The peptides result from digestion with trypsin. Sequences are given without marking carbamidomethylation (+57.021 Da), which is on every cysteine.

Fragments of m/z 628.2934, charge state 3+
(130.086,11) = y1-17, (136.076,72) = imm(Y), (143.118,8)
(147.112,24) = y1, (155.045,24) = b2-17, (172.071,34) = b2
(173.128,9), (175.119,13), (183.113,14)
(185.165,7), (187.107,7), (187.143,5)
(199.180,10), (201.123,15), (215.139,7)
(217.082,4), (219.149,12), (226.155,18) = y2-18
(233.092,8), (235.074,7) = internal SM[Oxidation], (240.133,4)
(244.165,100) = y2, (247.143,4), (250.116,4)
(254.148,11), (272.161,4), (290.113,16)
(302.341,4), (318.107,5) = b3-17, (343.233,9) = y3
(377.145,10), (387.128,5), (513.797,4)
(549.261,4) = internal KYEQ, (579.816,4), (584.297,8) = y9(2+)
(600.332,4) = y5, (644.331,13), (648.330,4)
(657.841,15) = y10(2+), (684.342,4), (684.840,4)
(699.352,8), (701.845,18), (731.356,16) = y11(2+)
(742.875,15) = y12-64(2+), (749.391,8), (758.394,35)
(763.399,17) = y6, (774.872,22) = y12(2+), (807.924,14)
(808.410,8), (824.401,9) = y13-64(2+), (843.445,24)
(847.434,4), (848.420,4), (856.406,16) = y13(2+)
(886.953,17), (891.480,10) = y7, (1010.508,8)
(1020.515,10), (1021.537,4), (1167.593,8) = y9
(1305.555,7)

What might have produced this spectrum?
GNYSM[Oxidation]FFEKYEQVPK (firm, 99%)

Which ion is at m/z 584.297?
That's y9(2+) at m/z 584.297, in other words the last 9 residues (FEKYEQVPK), charge 2+.

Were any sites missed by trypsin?
1, on the C-terminal side of K9.

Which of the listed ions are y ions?
y1, y2, y3, y5, y6, y7, y9, y10, y11, y12 and y13.

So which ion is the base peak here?
m/z 244.165 is due to y2, that is, the last 2 residues (PK), charge 1+.